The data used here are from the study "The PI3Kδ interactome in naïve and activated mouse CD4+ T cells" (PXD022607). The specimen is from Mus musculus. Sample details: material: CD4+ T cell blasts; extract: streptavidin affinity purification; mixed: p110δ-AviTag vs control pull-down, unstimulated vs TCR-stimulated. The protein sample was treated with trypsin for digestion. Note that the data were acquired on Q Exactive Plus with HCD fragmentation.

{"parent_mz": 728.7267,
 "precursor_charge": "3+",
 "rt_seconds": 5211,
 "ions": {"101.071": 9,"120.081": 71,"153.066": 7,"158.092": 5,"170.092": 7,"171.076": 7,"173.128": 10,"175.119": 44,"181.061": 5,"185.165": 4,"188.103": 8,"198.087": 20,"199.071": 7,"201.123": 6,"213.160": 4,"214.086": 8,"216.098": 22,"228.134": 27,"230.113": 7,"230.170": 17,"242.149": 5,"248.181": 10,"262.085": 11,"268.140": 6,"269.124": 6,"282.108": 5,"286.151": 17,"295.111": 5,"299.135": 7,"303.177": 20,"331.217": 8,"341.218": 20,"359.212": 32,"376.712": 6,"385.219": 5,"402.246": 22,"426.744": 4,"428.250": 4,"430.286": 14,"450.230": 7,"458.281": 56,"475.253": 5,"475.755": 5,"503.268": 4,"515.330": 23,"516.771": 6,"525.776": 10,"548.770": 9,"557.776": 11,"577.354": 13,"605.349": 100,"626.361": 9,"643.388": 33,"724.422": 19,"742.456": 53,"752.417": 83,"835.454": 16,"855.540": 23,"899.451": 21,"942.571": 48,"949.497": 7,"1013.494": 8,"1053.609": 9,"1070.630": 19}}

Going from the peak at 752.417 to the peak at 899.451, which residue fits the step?
Peak-to-peak difference 147.034; matches methionine (M) with oxidation, residue mass 147.035.

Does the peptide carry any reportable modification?
Yes. The peptide carries the following: a TMT 6/10/11-plex tag on the N-terminus and oxidation on M5.

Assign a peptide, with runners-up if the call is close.
(tmt)-EVFFM(ox)NTQSIVQLVQR
Confidence in the match: firm, 99%
Runners-up: -

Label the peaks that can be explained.
175.119 -> y1+ +R, 303.177 -> y2+ +Q, 402.246 -> y3+ +V, 515.330 -> y4+ +L, 643.388 -> y5+ +Q, 742.456 -> y6+ +V, 855.540 -> y7+ +I, 942.571 -> y8+ +S, 1070.630 -> y9+ +Q, 359.212 -> b1+ +(tmt)-E, 458.281 -> b2+ +V, 605.349 -> b3+ +F, 752.417 -> b4+ +F, 899.451 -> b5+ +M(ox), 1013.494 -> b6+ +N, 158.092 -> y1-NH3+, 286.151 -> y2-NH3+, 385.219 -> y3-NH3+, 626.361 -> y5-NH3+, 1053.609 -> y9-NH3+, 835.454 -> b5-CH4SO+, 949.497 -> b6-CH4SO+, 331.217 -> a1+, 430.286 -> a2+, 577.354 -> a3+, 724.422 -> a4+, 173.128 -> internal SI-CO, 185.165 -> internal IV-CO, 188.103 -> internal NT-CO, 198.087 -> internal NT-H2O, 201.123 -> internal SI, 213.160 -> internal IV, 216.098 -> internal NT, 228.134 -> internal VQ, 230.113 -> internal TQ, 242.149 -> internal QL, 262.085 -> internal M(ox)N, 295.111 -> internal FM(ox), 341.218 -> internal IVQ, 428.250 -> internal QSIV, 101.071 -> imm(Q), 120.081 -> imm(F), 230.170 -> intact tag